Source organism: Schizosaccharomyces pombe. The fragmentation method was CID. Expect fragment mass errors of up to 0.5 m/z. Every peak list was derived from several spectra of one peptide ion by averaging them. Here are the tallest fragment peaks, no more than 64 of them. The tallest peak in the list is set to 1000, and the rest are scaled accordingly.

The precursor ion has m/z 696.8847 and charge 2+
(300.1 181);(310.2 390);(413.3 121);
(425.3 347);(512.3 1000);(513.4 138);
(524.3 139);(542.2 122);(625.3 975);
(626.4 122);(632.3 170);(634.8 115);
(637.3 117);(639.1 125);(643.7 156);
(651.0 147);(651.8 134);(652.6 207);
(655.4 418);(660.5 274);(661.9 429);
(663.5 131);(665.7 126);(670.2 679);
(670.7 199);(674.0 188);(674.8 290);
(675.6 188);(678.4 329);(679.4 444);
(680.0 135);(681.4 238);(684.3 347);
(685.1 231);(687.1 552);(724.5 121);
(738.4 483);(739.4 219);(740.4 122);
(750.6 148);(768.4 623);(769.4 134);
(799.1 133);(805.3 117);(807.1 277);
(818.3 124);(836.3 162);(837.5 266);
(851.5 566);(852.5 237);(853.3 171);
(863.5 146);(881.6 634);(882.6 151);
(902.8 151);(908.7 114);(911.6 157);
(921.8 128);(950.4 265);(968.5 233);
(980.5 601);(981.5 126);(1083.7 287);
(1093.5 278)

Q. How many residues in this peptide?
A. Peptide length = 12 residues.

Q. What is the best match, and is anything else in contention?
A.
1) IGEIELLLSDYK, probability 99%

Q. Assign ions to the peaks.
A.
300.1	b3
310.2	y2
413.3	b4
425.3	y3
512.3	y4
513.4	y4 iso1
524.3	b5-H2O
542.2	b5
625.3	y5
626.4	y5 iso1
637.3	b6-H2O
655.4	b6
738.4	y6
739.4	y6 iso1
768.4	b7
769.4	b7 iso1
851.5	y7
852.5	y7 iso1
863.5	b8-H2O
881.6	b8
882.6	b8 iso1
968.5	b9
980.5	y8
981.5	y8 iso1
1083.7	b10
1093.5	y9

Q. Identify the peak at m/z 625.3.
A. You are looking at y5 at m/z 625.3, which corresponds to the last 5 residues (LSDYK), charge 1+.

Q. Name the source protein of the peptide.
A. Vacuolar protein sorting-associated protein 9b (vps902, O94388), residues 378 to 389.

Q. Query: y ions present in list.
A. y2, y3, y4, y5, y6, y7, y8 and y9.